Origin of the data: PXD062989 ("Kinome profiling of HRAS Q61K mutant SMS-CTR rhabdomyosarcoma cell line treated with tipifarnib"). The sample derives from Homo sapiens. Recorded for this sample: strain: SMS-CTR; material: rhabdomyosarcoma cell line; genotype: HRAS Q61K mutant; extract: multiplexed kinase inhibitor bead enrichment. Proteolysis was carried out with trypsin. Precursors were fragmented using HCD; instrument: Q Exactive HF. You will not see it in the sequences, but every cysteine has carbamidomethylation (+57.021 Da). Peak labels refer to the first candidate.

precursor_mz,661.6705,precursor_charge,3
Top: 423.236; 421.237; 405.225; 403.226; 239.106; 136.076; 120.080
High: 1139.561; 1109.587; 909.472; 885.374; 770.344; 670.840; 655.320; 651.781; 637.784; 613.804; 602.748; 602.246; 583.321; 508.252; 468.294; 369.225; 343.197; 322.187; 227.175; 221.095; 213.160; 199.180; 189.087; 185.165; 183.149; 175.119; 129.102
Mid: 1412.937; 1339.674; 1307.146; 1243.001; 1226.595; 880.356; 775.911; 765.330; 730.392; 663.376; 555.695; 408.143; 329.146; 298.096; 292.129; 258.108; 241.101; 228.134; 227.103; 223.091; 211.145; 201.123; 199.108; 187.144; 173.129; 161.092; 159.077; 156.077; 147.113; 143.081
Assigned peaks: 175.119 y1 +R, 369.225 y3 +PP, 468.294 y4 +V, 583.321 y5 +D, 730.392 y6 +F, 1139.561 y10, 1226.595 y11 +S, 613.804 y11++, 1339.674 y12 +L, 189.087 b2 +ST, 258.108 b3-H2O, 329.146 b4-H2O, 161.092 a2, 120.080 imm(F)
Call: STSASPLLSGSQHFDVPPR
Posterior probability: 99%
Alternatives: none
Molecular formula: C86H135N25O29
Calculated mass: 1981.9858 Da
Precursor error: +2.0 ppm
Share of listed intensity explained: 20%
Cleavages seen: 9 of 18
Protein: Exportin-1 (XPO1, O14980)
Precursor neutral mass: 1981.990 Da
Termini: one end was not made by the enzyme
Order taken from the database: S1-T2, S3-L7, G10-H13